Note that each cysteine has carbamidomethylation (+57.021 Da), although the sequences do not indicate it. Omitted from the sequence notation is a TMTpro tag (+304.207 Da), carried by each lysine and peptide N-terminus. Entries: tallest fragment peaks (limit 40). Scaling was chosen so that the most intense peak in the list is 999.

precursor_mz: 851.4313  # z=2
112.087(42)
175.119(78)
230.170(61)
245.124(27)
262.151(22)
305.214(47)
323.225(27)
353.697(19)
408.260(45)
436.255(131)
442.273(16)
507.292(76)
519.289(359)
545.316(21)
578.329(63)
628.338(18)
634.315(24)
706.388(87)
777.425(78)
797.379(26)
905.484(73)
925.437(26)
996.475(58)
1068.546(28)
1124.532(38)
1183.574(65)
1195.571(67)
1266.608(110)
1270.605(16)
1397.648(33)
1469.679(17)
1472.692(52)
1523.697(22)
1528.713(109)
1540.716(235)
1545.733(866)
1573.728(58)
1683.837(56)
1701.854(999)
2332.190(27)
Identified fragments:
| m/z | ion |
|---|---|
| 175.119 | y1 +R |
| 262.151 | y2 +S |
| 519.289 | y5 +SAV |
| 634.315 | y6 +D |
| 797.379 | y7 +Y |
| 925.437 | y8 +Q |
| 996.475 | y9 +A |
| 1124.532 | y10 +Q |
| 1195.571 | y11 +A |
| 1266.608 | y12 +A |
| 436.255 | b1 +M |
| 507.292 | b2 +A |
| 578.329 | b3 +A |
| 706.388 | b4 +Q |
| 777.425 | b5 +A |
| 905.484 | b6 +Q |
| 1068.546 | b7 +Y |
| 1183.574 | b8 +D |
| 1270.605 | b9 +S |
| 245.124 | y2-NH3 |
| 408.260 | a1 |
| 1701.854 | precursor |
| 112.087 | imm(R-NH3) |
| 305.214 | whole tag |
Possible peptides:
1) MAAQAQYDSAVSR | 0.99
Modifications: only the fixed ones | Elemental formula: C65[13C]7H117N19[15N]2O24S | Precursor mass error: +0.2 ppm | Share of listed intensity explained: 61% | Observed mass: 1700.848 Da | Residues whose order the peaks leave open: A10-V11

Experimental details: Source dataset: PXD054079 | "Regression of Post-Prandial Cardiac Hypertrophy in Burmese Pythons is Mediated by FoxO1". The sample was sourced from Python bivittatus. Experimental condition: material: heart ventricle tissue; mixed: pooled feeding timepoints (TMT multiplex). Cleaved with trypsin. Spectrometer: Q Exactive HF-X. Fragments with a clear isotope pattern were recalculated as singly charged ions.